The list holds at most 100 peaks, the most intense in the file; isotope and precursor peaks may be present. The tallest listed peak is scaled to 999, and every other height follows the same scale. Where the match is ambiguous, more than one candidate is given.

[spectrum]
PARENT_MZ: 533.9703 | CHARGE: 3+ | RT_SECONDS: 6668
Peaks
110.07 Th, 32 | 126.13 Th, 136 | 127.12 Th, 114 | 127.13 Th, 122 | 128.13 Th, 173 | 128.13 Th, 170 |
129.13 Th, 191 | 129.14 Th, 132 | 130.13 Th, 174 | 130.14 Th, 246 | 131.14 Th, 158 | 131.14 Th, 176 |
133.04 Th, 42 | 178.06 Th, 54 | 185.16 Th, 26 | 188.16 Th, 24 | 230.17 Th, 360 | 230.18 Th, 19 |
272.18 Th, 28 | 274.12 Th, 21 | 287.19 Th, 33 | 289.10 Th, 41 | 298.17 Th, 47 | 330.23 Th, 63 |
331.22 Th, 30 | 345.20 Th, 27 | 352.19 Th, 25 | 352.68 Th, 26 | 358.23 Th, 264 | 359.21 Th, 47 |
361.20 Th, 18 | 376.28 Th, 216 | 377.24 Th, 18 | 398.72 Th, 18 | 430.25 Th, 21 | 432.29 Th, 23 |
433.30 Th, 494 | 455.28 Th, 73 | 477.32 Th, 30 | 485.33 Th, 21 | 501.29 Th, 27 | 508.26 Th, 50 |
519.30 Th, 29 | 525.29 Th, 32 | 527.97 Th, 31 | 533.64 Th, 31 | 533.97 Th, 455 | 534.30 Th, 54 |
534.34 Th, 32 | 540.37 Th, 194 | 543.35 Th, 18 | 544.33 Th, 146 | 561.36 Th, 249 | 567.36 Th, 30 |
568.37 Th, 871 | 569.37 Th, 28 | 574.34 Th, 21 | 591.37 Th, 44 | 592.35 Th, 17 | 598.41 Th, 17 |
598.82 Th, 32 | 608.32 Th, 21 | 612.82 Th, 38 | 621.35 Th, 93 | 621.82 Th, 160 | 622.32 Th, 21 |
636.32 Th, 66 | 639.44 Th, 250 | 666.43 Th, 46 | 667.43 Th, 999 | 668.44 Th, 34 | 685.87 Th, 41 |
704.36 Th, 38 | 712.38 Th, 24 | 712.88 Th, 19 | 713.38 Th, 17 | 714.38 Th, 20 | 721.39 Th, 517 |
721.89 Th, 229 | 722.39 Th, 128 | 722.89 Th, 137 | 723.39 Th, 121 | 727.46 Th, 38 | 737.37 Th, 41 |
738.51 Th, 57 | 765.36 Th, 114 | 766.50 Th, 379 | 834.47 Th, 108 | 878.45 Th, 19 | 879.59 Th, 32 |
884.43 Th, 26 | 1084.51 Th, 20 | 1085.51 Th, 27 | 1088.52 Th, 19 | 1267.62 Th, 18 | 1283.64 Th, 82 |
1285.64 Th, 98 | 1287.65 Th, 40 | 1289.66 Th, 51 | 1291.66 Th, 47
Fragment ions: -
Proposed peptide: unidentified

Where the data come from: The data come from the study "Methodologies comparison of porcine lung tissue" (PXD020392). Organism of origin: Sus scrofa domesticus. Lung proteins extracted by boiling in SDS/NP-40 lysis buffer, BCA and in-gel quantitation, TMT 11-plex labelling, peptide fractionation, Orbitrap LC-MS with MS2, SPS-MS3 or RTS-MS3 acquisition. Sample conditions: material: lung tissue; tmt mix: control and hydrogen sulfide inhalation lung samples; fraction: fraction 4. Digestion was done with trypsin. Measured on Orbitrap Fusion Lumos (HCD).